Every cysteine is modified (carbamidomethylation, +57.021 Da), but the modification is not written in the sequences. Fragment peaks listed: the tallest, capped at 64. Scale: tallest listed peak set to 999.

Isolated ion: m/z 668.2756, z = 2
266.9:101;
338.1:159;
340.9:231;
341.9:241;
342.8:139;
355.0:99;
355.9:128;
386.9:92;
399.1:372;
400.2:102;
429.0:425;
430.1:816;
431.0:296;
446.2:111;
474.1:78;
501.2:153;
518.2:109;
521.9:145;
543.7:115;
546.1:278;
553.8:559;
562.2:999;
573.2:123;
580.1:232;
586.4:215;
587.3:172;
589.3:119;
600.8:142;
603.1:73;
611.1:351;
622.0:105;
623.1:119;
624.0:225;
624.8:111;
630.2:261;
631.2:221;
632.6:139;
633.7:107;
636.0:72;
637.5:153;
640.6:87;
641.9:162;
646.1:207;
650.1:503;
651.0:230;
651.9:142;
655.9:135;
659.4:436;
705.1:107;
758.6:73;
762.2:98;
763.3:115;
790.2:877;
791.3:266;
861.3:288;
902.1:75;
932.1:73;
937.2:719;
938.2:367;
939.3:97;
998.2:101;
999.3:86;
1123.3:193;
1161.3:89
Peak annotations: 338.1 [y2], 399.1 [b3], 400.2 [b3 isotope], 501.2 [y3], 546.1 [b4], 562.2 [y7++], 611.1 [y8++], 630.2 [y4], 659.4 [parent-H2O++], 790.2 [y5], 791.3 [y5 isotope], 937.2 [y6], 938.2 [y6 isotope], 998.2 [b7], 1123.3 [y7], 1161.3 [b8]
Ranking: {"DPWFCEYYR": "99%"}
Chemical formula: C63H78N14O17S; Mass error: -1.8 ppm; Matched intensity: 40%; Cleavages seen: 8 of 8; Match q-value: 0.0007; From protein: Hexosyltransferase (PIBRA_LOCUS4268, A0A9P0T7S5); Position in protein: 464-472; Order taken from the database: none

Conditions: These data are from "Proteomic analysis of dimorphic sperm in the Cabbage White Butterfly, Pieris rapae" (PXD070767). In terms of species, the sample is from Pieris rapae rapae. Sperm from ejaculatory duct separated by panning in PBS with protease inhibitor, pelleted; tryptic peptides on 50 cm PepMap C18, 240 min gradient, Orbitrap Fusion Lumos DDA positive mode, CID MS2; label-free quantification in Proteome Discoverer 2.4. The sample: health: wild-caught adult male. Digestion: trypsin. Instrument = Orbitrap Fusion Lumos; fragmentation = CID. Low-resolution MS/MS; allow 0.5 m/z on fragment masses.